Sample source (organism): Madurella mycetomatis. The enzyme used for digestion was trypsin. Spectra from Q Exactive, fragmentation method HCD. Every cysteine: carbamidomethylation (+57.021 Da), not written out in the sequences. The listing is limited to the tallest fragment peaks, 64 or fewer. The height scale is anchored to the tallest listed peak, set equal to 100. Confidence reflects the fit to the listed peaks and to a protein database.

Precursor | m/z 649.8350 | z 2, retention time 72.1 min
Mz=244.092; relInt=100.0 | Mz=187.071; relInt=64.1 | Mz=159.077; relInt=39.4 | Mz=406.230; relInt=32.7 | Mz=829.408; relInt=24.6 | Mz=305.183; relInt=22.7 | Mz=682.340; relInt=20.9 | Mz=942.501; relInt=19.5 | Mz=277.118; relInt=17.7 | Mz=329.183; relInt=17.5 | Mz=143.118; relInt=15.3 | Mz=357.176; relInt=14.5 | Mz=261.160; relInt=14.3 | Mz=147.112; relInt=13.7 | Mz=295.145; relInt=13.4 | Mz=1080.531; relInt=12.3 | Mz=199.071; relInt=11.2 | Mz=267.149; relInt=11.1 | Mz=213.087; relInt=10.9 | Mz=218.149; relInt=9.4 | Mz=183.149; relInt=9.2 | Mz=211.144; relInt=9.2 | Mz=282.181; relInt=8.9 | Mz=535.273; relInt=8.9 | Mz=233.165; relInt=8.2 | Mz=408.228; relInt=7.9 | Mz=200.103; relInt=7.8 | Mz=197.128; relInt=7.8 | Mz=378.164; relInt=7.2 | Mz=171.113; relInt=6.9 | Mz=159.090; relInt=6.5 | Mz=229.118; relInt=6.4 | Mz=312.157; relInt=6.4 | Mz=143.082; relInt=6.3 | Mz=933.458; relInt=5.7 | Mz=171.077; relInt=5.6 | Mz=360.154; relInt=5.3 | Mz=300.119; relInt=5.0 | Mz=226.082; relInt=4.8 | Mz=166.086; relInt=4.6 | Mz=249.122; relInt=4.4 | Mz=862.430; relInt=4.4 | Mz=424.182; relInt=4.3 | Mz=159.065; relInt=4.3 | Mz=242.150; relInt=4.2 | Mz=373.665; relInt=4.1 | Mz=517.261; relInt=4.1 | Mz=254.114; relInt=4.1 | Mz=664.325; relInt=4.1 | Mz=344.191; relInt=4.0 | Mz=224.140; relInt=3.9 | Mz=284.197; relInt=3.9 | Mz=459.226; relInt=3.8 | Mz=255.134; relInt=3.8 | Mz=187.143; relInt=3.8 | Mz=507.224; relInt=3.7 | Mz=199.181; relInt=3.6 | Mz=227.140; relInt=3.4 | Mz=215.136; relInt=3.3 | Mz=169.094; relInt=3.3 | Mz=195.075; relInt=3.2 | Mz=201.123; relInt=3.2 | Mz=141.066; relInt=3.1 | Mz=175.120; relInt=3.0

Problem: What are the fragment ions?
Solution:
147.112,y1
218.149,y2
305.183,y3
406.230,y4
535.273,y5
682.340,y6
829.408,y7
942.501,y8
187.071,b2
244.092,b3
357.176,b4
201.123,y2-NH3
517.261,y5-H2O
664.325,y6-H2O
226.082,b3-H2O
159.077,a2
329.183,a4
143.118,int. GL-CO
171.113,int. GL
233.165,int. LF-CO
242.150,int. AGL
249.122,int. FE-CO
261.160,int. LF
267.149,int. FF-CO
277.118,int. FE
284.197,int. GLL
295.145,int. FF
360.154,int. FET-H2O
378.164,int. FET
408.228,int. LFF

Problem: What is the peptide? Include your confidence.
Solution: {"DAGLLFFETSAK": "99%"}